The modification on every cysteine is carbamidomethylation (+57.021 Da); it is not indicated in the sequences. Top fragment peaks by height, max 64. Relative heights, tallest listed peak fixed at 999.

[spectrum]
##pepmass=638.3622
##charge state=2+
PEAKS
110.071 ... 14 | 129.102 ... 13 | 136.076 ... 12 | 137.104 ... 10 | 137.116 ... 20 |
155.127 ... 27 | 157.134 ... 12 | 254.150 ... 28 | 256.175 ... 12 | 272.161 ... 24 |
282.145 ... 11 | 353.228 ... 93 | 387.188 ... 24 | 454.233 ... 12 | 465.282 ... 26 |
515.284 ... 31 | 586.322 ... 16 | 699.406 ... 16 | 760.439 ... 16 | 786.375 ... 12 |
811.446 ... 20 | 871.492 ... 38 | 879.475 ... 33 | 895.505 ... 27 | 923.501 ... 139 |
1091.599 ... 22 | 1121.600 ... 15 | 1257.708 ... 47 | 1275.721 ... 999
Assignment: ALNR(+10)PPTYPTK(+8), confident
Precursor error: -0.3 ppm | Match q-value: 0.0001 | Source protein: Eukaryotic translation initiation factor 5 (EIF5, P55010)
Peaks accounted for: y1 at 155.127, y2 at 256.175, y3 at 353.228, y7 at 811.446, y9 at 1091.599, b4 at 465.282, b7 at 760.439, b8 at 923.501, b10 at 1121.600, y1-H2O at 137.116, b3-NH3 at 282.145, a2 at 157.134, a8 at 895.505, p at 1275.721, immonium Y at 136.076

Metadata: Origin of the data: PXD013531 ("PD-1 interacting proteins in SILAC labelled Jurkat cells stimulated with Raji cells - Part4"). The sample analysed here came from Homo sapiens. Sample details: strain: Jurkat T cells with heavy-labelled Raji B cells; material: PD-1-OST affinity-purified complexes from cell lysate; extract: Strep-Tactin affinity purification. Protease: trypsin. Instrument: Orbitrap Fusion Lumos. These are deconvoluted peaks, so an ion of higher charge, the precursor included, can appear at its 1+ m/z.